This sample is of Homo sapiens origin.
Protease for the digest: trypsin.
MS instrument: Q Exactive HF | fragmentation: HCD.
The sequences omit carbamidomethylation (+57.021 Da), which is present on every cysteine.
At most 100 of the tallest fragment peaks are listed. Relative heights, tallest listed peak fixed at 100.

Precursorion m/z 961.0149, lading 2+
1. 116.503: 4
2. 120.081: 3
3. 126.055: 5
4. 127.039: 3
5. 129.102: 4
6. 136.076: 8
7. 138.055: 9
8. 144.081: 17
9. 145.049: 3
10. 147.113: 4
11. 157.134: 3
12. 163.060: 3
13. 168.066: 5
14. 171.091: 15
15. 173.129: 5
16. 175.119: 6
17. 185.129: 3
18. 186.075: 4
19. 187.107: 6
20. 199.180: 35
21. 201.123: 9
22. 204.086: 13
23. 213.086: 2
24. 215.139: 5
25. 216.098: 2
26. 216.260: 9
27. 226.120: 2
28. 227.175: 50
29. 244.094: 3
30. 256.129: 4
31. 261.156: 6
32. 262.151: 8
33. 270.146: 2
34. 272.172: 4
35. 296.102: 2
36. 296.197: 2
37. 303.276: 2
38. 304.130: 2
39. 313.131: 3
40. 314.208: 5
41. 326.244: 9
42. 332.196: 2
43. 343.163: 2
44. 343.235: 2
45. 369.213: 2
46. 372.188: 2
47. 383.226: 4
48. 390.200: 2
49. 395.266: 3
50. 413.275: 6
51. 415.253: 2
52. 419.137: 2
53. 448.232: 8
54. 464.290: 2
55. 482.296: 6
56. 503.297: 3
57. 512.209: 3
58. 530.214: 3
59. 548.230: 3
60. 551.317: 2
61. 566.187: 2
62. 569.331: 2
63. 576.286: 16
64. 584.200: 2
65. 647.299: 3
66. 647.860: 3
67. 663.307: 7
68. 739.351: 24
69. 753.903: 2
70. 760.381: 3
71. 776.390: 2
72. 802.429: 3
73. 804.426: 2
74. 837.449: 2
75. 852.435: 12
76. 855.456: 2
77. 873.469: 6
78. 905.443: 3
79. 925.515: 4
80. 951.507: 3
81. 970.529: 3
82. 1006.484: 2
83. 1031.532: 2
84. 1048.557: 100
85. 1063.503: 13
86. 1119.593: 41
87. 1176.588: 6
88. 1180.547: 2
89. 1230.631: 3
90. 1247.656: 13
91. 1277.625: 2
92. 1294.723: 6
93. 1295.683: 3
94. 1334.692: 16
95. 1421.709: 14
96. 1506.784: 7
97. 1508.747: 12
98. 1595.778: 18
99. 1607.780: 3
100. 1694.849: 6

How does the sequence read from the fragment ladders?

For the precursor at m/z 961.0149 in charge state 2+, the neutral mass is 1920.015 Da.

From a start of water plus a proton (19.018), the y ions read from the C-terminal end:
y1 175.119: +156.101 = R
y2 262.151: +87.032 = S
y3 448.232: +186.081 = W
y4 576.286: +128.054 = Q
y5 739.351: +163.065 = Y
y6 852.435: +113.084 = L/I
y7 951.507: +99.072 = V
y8 1048.557: +97.050 = P
y9 1119.593: +71.036 = A
y10 1247.656: +128.063 = Q
y11 1334.692: +87.036 = S
y12 1421.709: +87.017 = S
y13 1508.747: +87.038 = S
y14 1595.778: +87.031 = S
y15 1694.849: +99.071 = V
MH+ minus the last y ion: 226.17 = possibly L/I + L/I

b ladder from the N-terminus, baseline proton = 1.007:
b2 227.175: +226.168 = possibly L/I + L/I
b3 326.244: +99.069 = V
b4 413.275: +87.031 = S
b? 802.429: +389.154 = an unresolved gap
b? 873.469: +71.040 = A

Together the steps give (226.168 Da)VSSSSQAPVLYQWSR, with each open stretch written as its mass. I and L are not distinguished.

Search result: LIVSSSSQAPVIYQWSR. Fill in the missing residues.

226.168: LI, 226.168 by calculation
The peptide's calculated mass is 1920.011 Da.

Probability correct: 99%
Explained peaks:
- 175.119: y1
- 262.151: y2
- 448.232: y3
- 576.286: y4
- 739.351: y5
- 852.435: y6
- 951.507: y7
- 1048.557: y8
- 1119.593: y9
- 1247.656: y10
- 1334.692: y11
- 1421.709: y12
- 1508.747: y13
- 1595.778: y14
- 1694.849: y15
- 227.175: b2
- 326.244: b3
- 413.275: b4
- 802.429: b8
- 873.469: b9
- 1031.532: y8-NH3
- 1230.631: y10-NH3
- 395.266: b4-H2O
- 482.296: b5-H2O
- 569.331: b6-H2O
- 855.456: b9-H2O
- 199.180: a2
- 187.107: internal VS
- 216.098: internal SQ
- 136.076: Imm-Y